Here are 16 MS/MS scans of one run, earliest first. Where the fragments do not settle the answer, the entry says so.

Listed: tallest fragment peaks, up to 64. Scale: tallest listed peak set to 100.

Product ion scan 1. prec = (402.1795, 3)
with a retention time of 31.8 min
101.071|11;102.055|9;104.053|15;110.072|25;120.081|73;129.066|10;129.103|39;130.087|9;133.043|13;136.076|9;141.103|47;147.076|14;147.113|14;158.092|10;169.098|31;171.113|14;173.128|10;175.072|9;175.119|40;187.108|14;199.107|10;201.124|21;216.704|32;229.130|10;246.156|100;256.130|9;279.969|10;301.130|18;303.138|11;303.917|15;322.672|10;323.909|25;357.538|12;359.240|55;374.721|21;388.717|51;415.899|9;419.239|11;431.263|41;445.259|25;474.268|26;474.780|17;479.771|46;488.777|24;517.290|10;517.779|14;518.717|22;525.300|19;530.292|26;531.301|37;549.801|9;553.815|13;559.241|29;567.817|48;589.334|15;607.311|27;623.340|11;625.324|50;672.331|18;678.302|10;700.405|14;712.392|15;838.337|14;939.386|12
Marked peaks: 147.113 y_1 +K | 678.302 y_5 | 838.337 y_6 +C[Carbamidomethyl] | 939.386 y_7 +T | 518.717 y_8 2+ +P | 169.098 b_2 +PA | 129.103 y_1-H2O | 130.087 y_1-NH3 | 141.103 a_2 | 110.072 imm(H) | 120.081 imm(F) | 133.043 imm(C(cam))
Candidate sequences:
- PAPTC[Carbamidomethyl]FSC[Carbamidomethyl]HK (99%)
Chemical formula: C51H77N15O15S2

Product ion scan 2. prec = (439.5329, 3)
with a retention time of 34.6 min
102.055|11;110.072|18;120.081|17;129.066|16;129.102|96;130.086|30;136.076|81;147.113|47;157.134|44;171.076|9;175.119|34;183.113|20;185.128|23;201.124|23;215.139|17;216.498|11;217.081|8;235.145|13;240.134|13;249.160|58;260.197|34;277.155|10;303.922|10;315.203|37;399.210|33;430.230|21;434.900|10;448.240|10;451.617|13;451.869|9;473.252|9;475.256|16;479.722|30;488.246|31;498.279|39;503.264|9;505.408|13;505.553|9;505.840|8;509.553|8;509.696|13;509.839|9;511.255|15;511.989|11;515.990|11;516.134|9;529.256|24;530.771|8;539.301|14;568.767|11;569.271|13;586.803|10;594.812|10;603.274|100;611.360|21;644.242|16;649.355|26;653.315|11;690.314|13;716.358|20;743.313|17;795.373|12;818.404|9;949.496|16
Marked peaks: 175.119 y_1 +R | 399.210 y_3 +SH | 498.279 y_4 +V | 611.360 y_5 +L | 110.072 imm(H)
Candidate sequences:
- QC[Carbamidomethyl]ADC[Carbamidomethyl]ALVSHR (90%)
Chemical formula: C51H85N19O18S2

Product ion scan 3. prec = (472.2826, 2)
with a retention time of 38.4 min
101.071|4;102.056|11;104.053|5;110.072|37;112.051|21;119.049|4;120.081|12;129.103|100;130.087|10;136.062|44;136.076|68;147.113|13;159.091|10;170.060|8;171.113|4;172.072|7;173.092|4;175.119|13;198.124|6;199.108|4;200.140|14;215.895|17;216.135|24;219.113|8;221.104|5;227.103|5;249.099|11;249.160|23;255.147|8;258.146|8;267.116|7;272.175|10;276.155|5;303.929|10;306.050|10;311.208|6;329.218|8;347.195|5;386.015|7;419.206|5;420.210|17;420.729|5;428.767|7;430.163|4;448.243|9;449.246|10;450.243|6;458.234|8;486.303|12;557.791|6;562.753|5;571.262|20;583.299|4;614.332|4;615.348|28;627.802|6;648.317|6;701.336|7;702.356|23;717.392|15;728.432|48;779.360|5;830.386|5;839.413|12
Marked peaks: 175.119 y_1 +R | 272.175 y_2 +P | 486.303 y_4 +TL | 615.348 y_5 +E | 728.432 y_6 +L | 428.767 y_7 2+ +K | 216.135 b_2 +SK | 329.218 b_3 +L | 255.147 y_2-NH3 | 198.124 b_2-H2O | 199.108 b_2-NH3 | 311.208 b_3-H2O | 102.056 imm(E)
Candidate sequences:
- SKLETLPR (99%)
Chemical formula: C41H74N12O13

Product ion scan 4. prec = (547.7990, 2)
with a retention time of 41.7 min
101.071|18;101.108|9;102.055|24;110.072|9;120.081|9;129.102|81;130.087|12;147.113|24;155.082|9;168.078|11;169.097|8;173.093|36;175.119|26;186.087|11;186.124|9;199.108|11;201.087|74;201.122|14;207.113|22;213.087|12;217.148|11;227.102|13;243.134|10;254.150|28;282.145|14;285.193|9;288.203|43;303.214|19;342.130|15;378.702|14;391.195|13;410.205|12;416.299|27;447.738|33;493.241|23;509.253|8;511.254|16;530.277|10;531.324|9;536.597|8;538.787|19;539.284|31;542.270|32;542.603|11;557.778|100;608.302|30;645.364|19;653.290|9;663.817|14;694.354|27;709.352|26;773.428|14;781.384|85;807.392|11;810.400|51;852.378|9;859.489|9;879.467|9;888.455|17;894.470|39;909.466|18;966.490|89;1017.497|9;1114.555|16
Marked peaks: 175.119 y_1 +R | 288.203 y_2 +L | 709.352 y_5 +YEE | 810.400 y_6 +T | 909.466 y_7 +V | 966.490 y_8 +G | 186.124 b_2 +KG | 285.193 b_3 +V | 807.392 b_7 | 169.097 b_2-NH3 | 101.108 a_1 | 538.787 parent-H2O 2+ | 539.284 parent-NH3 2+ | 102.055 imm(E)
Candidate sequences:
- KGVTYEELR (99%)
Chemical formula: C48H79N13O16
Likely co-fragmented peptide: QGIETPEDQNDLRK (3+, m/z 548.27): 147.113 y_1 | 186.087 b_2 | 303.214 y_2 | 416.299 y_3 | 531.324 y_4 | 645.364 y_5 | 773.428 y_6 | 888.455 y_7 | 1017.497 y_8 | 1114.555 y_9

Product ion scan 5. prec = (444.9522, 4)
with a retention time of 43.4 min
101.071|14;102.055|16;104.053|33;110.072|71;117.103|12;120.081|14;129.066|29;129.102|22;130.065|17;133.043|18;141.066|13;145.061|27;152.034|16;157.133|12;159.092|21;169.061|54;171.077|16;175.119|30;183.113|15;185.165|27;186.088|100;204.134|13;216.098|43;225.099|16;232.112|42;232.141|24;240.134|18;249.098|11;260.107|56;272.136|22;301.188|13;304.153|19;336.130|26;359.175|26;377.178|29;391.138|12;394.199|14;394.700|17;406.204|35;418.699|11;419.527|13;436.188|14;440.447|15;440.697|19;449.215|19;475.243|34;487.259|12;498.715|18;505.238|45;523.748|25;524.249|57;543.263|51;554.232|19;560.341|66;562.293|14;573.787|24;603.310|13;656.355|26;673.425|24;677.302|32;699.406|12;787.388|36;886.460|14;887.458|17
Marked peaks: 175.119 y_1 +R | 232.141 y_2 +G | 475.243 y_4 +GW | 418.699 y_7 2+ +HSH | 498.715 y_8 2+ +C[Carbamidomethyl] | 554.232 y_9-NH3 2+ | 336.130 b_3-H2O | 449.215 b_4-H2O | 102.055 a_1 | 440.447 parent-H2O 4+ | 440.697 parent-NH3 4+ | 101.071 imm(Q) | 110.072 imm(H) | 133.043 imm(C(cam)) | 159.092 imm(W)
Candidate sequences:
- ESHIWQC[Carbamidomethyl]HSHGWGR (90%)
Chemical formula: C77H105N27O21S
Likely co-fragmented peptide: GQVC[Carbamidomethyl]VMIHSGSR (3+, m/z 444.22): 186.088 b_2 | 406.204 y_4 | 543.263 y_5 | 787.388 y_7 | 886.460 y_8

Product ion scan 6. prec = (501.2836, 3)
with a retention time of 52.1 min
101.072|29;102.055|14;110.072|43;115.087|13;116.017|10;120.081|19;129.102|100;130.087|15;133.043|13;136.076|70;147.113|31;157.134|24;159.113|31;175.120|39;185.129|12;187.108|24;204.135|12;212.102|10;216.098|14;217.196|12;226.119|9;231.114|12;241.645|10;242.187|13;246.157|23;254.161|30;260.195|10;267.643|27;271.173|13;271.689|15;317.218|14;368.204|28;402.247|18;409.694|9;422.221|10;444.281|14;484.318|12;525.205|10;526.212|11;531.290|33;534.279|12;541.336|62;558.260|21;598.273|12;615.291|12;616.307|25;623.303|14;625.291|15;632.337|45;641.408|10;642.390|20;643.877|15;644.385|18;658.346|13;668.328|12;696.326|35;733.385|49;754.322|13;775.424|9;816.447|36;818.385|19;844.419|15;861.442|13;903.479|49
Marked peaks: 175.120 y_1 +R | 402.247 y_3 +NL | 531.290 y_4 +E | 632.337 y_5 +T | 733.385 y_6 +T | 861.442 y_7 +Q | 242.187 b_2 +LK | 844.419 y_7-NH3 | 422.221 y_7-H2O 2+ | 101.072 imm(Q) | 102.055 imm(E)
Candidate sequences:
- LKNTLAQTTENLR (99%)
Chemical formula: C63H112N20O22
Likely co-fragmented peptide: RPNPC[Carbamidomethyl]AYTPPSLK (3+, m/z 500.93): 147.113 y_1 | 254.161 b_2 | 260.195 y_2 | 368.204 b_3 | 444.281 y_4 | 541.336 y_5 | 625.291 b_5 | 696.326 b_6

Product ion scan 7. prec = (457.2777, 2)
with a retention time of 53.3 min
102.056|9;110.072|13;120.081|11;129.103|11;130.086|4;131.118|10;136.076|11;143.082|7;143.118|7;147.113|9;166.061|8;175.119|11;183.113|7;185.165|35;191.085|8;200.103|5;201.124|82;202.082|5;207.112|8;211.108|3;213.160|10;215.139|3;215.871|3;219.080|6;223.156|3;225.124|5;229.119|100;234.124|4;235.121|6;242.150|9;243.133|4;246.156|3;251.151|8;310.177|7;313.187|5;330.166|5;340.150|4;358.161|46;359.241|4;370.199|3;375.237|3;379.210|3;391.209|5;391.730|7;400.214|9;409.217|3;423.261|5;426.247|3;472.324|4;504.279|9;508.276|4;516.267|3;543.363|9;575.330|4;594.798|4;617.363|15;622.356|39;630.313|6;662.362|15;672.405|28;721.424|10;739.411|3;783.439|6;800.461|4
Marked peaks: 175.119 y_1 +R | 246.156 y_2 +A | 359.241 y_3 +I | 472.324 y_4 +L | 543.363 y_5 +A | 672.405 y_6 +E | 800.461 y_7 +Q | 242.150 b_2 +LQ | 783.439 y_7-NH3 | 391.730 y_7-H2O 2+ | 225.124 b_2-NH3 | 721.424 b_7-H2O | 102.056 imm(E)
Candidate sequences:
- LQEALIAR (90%)
Chemical formula: C40H72N12O12

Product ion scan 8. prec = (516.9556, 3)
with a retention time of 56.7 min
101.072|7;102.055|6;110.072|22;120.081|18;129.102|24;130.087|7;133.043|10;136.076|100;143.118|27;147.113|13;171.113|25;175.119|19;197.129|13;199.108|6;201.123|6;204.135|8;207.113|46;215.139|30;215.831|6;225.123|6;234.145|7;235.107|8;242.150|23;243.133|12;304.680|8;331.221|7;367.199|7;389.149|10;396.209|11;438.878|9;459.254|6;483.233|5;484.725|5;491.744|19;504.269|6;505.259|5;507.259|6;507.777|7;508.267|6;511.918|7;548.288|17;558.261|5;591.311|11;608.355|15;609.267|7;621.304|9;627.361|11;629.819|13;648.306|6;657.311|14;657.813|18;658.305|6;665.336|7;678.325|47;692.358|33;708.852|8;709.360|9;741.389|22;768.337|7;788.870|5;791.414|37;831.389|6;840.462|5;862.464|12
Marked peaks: 147.113 y_1 +K | 608.355 y_5 | 304.680 y_5 2+ | 741.389 b_7 | 840.462 b_8 +V | 129.102 y_1-H2O | 130.087 y_1-NH3 | 102.055 imm(E) | 110.072 imm(H)
Candidate sequences:
- GRIELGDVTPHNIK (90%)
Chemical formula: C67H113N21O21
Likely co-fragmented peptide: ELLGNC[Carbamidomethyl]LSK (2+, m/z 517.27): 234.145 y_2 | 243.133 b_2 | 507.259 y_4 | 621.304 y_5 | 678.325 y_6 | 791.414 y_7

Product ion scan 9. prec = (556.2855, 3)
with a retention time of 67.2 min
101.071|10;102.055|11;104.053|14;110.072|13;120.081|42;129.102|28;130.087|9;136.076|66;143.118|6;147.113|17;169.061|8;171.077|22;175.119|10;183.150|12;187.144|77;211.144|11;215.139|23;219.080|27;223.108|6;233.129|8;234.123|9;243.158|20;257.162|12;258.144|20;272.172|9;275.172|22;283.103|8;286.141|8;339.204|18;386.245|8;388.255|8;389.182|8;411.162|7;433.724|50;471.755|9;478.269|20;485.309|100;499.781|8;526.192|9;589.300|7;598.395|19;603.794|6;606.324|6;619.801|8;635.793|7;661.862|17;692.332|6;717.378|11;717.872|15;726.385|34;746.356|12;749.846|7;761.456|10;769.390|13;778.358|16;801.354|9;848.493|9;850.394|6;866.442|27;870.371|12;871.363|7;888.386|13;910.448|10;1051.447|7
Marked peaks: 147.113 y_1 +K | 275.172 y_2 +Q | 388.255 y_3 +I | 485.309 y_4 +P | 243.158 y_4 2+ | 598.395 y_5 +L | 761.456 y_6 +Y | 848.493 y_7 +S | 129.102 y_1-H2O | 130.087 y_1-NH3 | 257.162 y_2-H2O | 258.144 y_2-NH3 | 169.061 b_2-H2O | 283.103 b_3-H2O | 411.162 b_4-H2O | 526.192 b_5-H2O | 801.354 b_7-H2O | 888.386 b_8-H2O | 1051.447 b_9-H2O | 102.055 a_1 | 183.150 internal-LP-CO | 211.144 internal-LP | 339.204 internal-PIQ | 101.071 imm(Q) | 120.081 imm(F) | 136.076 imm(Y)
Candidate sequences:
- EGNQDKFSYLPIQK (99%)
Chemical formula: C75H115N19O24
Likely co-fragmented peptide: DMPYQPFSK (2+, m/z 556.76): 478.269 y_4 | 606.324 y_5 | 769.390 y_6 | 866.442 y_7

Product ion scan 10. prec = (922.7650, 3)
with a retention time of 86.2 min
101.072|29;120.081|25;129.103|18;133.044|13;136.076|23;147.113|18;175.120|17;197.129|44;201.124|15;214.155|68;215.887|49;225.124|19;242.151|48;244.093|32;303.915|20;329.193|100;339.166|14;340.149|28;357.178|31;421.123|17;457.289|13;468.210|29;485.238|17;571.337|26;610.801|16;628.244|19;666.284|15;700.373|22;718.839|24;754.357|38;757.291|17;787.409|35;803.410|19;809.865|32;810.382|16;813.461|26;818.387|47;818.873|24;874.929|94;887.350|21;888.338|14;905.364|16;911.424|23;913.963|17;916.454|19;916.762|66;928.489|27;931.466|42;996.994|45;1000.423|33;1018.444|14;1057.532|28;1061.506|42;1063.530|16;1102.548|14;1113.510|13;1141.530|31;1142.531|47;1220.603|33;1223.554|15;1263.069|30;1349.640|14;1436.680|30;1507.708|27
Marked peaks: 175.120 y_1 +R | 329.193 y_3 +PG | 457.289 y_4 +K | 571.337 y_5 +N | 700.373 y_6 +E | 813.461 y_7 +L | 928.489 y_8 +D | 1057.532 y_9 +E | 1220.603 y_10 +Y | 610.801 y_10 2+ | 1349.640 y_11 +E | 1436.680 y_12 +S | 718.839 y_12 2+ | 1507.708 y_13 +A | 754.357 y_13 2+ | 818.387 y_14 2+ +Q | 874.929 y_15 2+ +L | 931.466 y_16 2+ +I | 996.994 y_17 2+ +M | 1061.506 y_18 2+ +E | 1141.530 y_19 2+ +C[Carbamidomethyl] | 1263.069 y_21 2+ +DQ | 242.151 b_2 +QL | 357.178 b_3 +D | 485.238 b_4 +Q | 1018.444 b_8 | 225.124 b_2-NH3 | 339.166 b_3-H2O | 340.149 b_3-NH3 | 468.210 b_4-NH3 | 628.244 b_5-NH3 | 757.291 b_6-NH3 | 887.350 b_7-H2O | 1000.423 b_8-H2O | 1113.510 b_9-H2O | 101.072 a_1 | 214.155 a_2 | 916.762 parent-H2O 3+ | 244.093 internal-DQ | 421.123 internal-C[Carbamidomethyl]EM | 133.044 imm(C(cam)) | 136.076 imm(Y)
Candidate sequences:
- QLDQC[Carbamidomethyl]EMILQASEYEDLENKPGR (99%)
Chemical formula: C115H184N32O43S2

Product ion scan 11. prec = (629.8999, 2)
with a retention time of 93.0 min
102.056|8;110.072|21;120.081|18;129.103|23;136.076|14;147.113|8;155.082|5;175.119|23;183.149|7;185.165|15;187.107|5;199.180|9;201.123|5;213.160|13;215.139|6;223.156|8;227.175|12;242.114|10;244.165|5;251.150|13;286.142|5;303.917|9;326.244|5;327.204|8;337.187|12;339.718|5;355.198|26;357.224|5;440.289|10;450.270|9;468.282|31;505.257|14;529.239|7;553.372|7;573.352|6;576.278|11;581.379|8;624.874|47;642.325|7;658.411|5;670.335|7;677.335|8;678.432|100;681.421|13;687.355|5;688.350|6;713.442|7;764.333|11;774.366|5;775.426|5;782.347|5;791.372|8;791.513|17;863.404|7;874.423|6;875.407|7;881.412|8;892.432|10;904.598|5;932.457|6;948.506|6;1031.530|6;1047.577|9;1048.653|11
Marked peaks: 175.119 y_1 +R | 581.379 y_5 | 339.718 y_6 2+ +P | 791.513 y_7 +I | 904.598 y_8 +I | 1048.653 y_10 +GS | 573.352 y_11 2+ +P | 355.198 b_4 | 468.282 b_5 +I | 337.187 b_4-H2O | 450.270 b_5-H2O | 183.149 a_2 | 327.204 a_4 | 440.289 a_5 | 242.114 internal-PGS
Candidate sequences:
- IPGSIIPPPLVR (99%)
Chemical formula: C60H103N15O14
Likely co-fragmented peptide: HIEWESVLTNTAGC[Carbamidomethyl]LR (3+, m/z 629.31): 251.150 b_2 | 505.257 y_4 | 782.347 b_6 | 881.412 b_7 | 892.432 y_8

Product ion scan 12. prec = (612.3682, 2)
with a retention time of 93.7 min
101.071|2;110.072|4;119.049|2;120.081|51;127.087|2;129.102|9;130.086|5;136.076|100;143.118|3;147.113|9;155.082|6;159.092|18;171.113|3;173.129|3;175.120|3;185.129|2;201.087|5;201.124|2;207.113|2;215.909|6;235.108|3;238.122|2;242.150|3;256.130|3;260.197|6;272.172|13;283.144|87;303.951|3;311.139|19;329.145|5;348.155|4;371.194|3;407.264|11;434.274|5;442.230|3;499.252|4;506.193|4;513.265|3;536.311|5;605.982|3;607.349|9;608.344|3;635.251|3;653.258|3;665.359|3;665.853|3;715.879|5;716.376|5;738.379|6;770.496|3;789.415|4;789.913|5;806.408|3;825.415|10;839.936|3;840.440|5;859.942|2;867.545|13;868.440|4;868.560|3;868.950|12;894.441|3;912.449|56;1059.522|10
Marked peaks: 175.120 y_1 +R | 770.496 y_7 | 867.545 y_8 +P | 434.274 y_8 2+ | 171.113 b_2 +GL | 143.118 a_2 | 101.071 imm(Q) | 159.092 imm(W)
Candidate sequences:
- GLWPGQVIVVR (70%)
Likely co-fragmented peptide: YFSSMAEFLK (2+, m/z 611.79): 147.113 y_1 | 260.197 y_2 | 311.139 b_2 | 407.264 y_3 | 536.311 y_4 | 607.349 y_5 | 825.415 y_7 | 912.449 y_8 | 1059.522 y_9

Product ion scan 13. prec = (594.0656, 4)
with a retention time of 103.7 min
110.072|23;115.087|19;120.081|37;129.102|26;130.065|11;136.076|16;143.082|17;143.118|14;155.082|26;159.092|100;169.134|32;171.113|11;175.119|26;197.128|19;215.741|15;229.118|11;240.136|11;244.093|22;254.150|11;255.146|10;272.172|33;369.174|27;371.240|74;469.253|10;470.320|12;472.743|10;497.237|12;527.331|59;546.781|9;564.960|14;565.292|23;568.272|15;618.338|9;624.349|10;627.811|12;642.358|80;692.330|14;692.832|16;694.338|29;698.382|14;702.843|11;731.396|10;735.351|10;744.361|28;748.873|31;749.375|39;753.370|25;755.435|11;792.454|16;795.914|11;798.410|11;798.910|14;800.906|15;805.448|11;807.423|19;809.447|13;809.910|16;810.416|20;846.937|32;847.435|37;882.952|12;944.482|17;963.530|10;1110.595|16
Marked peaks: 175.119 y_1 +R | 272.172 y_2 +P | 371.240 y_3 +V | 527.331 y_5 +GV | 642.358 y_6 +D | 755.435 y_7 +L | 702.843 b_11 2+ | 753.370 b_12 2+ +T | 809.910 b_13 2+ +L | 255.146 y_2-NH3 | 624.349 y_6-H2O | 240.136 b_2-H2O | 369.174 b_3-H2O | 694.338 b_11-NH3 2+ | 744.361 b_12-H2O 2+ | 800.906 b_13-H2O 2+ | 169.134 internal-VP-CO | 197.128 internal-VP | 229.118 internal-LD | 110.072 imm(H) | 120.081 imm(F) | 136.076 imm(Y) | 810.416 b_13 2+ isotope
Candidate sequences:
- EKEYLQTLHFDTLLDGVVPR (90%)
Chemical formula: C108H169N27O33

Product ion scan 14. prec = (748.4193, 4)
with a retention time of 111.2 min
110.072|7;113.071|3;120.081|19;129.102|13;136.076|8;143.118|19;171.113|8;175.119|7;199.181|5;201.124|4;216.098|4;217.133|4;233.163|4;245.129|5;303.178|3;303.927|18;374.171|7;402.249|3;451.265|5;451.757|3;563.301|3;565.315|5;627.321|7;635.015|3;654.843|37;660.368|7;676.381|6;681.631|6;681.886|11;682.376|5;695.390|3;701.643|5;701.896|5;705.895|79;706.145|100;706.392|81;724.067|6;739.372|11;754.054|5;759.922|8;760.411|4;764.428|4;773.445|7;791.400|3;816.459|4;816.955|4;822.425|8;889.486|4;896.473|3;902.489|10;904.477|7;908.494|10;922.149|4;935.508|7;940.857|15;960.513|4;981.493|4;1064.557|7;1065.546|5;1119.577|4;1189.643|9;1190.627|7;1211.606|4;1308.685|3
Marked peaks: 175.119 y_1 +R | 660.368 y_5 | 773.445 y_6 +L | 902.489 y_7 +E | 451.757 y_7 2+ | 1189.643 y_10 +STV | 960.513 y_16 2+ | 724.067 y_18 3+ +LH | 908.494 y_23 3+ | 681.631 y_23 4+ | 940.857 y_24 3+ +P | 705.895 y_24 4+ | 171.113 b_2 +GL | 764.428 y_13-NH3 2+ | 143.118 a_2 | 110.072 imm(H) | 120.081 imm(F) | 681.886 y_23 4+ isotope | 706.145 y_24 4+ isotope | 706.392 y_24 4+ 2nd isotope
Candidate sequences:
- GLPPTLLELHLDFNKISTVELEDLKR (90%)
Chemical formula: C136H224N34O41
Likely co-fragmented peptide: GMPFELC[Carbamidomethyl]FLVQR (2+, m/z 748.87): 303.178 y_2 | 402.249 y_3 | 822.425 y_6 | 935.508 y_7 | 1064.557 y_8 | 1308.685 y_10

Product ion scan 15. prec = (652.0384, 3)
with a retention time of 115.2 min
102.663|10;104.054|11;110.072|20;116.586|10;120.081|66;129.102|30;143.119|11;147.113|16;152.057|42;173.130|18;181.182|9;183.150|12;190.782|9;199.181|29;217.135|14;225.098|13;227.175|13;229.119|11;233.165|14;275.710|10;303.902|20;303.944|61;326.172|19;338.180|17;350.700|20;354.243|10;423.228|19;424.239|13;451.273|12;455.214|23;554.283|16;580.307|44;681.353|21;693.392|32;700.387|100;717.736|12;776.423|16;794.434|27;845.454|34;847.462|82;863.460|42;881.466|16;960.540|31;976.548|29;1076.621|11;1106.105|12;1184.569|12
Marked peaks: 147.113 y_1 +K | 700.387 y_6 | 350.700 y_6 2+ | 847.462 y_7 +F | 424.239 y_7 2+ | 960.540 y_8 +I | 225.098 b_2 +SH | 338.180 b_3 +I | 451.273 b_4 +L | 580.307 b_5 +E | 693.392 b_6 +L | 794.434 b_7 +T | 881.466 b_8 +S | 129.102 y_1-H2O | 217.135 b_4-H2O 2+ | 776.423 b_7-H2O | 863.460 b_8-H2O | 976.548 b_9-H2O | 199.181 internal-IL-CO | 227.175 internal-IL | 229.119 internal-ID | 326.172 internal-PID | 455.214 internal-PIDE | 554.283 internal-PIDEV | 110.072 imm(H) | 120.081 imm(F)
Candidate sequences:
- SHILELTSIIFPIDEVK (99%)
Chemical formula: C91H148N20O27

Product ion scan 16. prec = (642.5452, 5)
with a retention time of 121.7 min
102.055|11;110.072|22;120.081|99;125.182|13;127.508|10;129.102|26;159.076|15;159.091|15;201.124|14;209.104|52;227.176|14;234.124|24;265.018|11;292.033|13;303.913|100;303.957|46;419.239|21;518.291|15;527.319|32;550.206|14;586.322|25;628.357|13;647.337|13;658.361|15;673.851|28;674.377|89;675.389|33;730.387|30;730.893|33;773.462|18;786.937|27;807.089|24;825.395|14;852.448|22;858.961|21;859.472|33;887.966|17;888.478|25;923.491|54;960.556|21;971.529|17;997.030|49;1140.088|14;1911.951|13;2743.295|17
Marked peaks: 586.322 y_5 | 673.851 y_11 2+ | 730.387 y_12 2+ +L | 786.937 y_13 2+ +L | 852.448 y_14 2+ +M | 887.966 y_15 2+ +A | 923.491 y_16 2+ +A | 997.030 y_17 2+ +F | 527.319 b_5 | 674.377 b_6 +F | 773.462 b_7 +V | 129.102 y_1-H2O | 971.529 b_10-NH3 | 159.076 internal-GT | 227.176 internal-LL | 102.055 imm(E) | 110.072 imm(H) | 120.081 imm(F) | 159.091 imm(W) | 730.893 y_12 2+ isotope
Candidate sequences:
- KVEAVFVGTGDLFAAMLLAWTHKHPDNLK (90%)
Chemical formula: C149H230N38O39S

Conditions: The sample under study is from Mus musculus. Experimental condition: genotype: wild type; health: healthy. The digest was prepared with trypsin. Instrument: Q Exactive HF-X (fragmentation by HCD).